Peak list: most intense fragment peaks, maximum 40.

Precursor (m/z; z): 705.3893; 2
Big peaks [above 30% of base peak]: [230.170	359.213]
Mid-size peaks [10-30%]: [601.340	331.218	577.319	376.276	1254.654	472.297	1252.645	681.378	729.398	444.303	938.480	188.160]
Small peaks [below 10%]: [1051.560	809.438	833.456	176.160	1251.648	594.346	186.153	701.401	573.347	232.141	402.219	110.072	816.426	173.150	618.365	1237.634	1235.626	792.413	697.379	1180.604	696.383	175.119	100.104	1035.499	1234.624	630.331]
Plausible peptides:
- (tmt)-EIEQSW(diox)K(tmt) (0.90)
PTMs: a TMT 6/10/11-plex tag on the N-terminus, dioxidation on W6 and a TMT 6/10/11-plex tag on K7; Chemical formula: C57[13C]8H102N12[15N]2O20; Error: +2.6 ppm; Share of listed intensity explained: 75%; Bond coverage: 6 of 6; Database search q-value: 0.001; Protein: Alpha-protein kinase 3 (Alpk3, Q924C5); Location: 195-201; Taxon: Mus musculus; Residues whose order the peaks leave open: none
Ions assigned: 230.170 [tag ion], 331.218 [a1], 359.213 [b1], 376.276 [y1], 444.303 [a2], 472.297 [b2], 573.347 [a3], 577.319 [y2-NH3], 594.346 [y2], 601.340 [b3], 681.378 [y3], 696.383 [p-H2O++], 701.401 [a4], 729.398 [b4], 792.413 [y4-NH3], 809.438 [y4], 816.426 [b5], 938.480 [y5], 1051.560 [y6]

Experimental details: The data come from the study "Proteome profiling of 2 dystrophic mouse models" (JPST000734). This sample is of Mus musculus origin. Experimental condition: strain: C57BL/6 background; material: tibialis anterior muscle; health: mixed: healthy and Duchenne muscular dystrophy models; time: 80 weeks of age; multiplexed genotypes: wild type, mdx, mdx52 (3 mice each); fraction: IEF fraction 48. Proteins were subjected to digestion with trypsin. Recorded with HCD fragmentation (instrument: Q Exactive).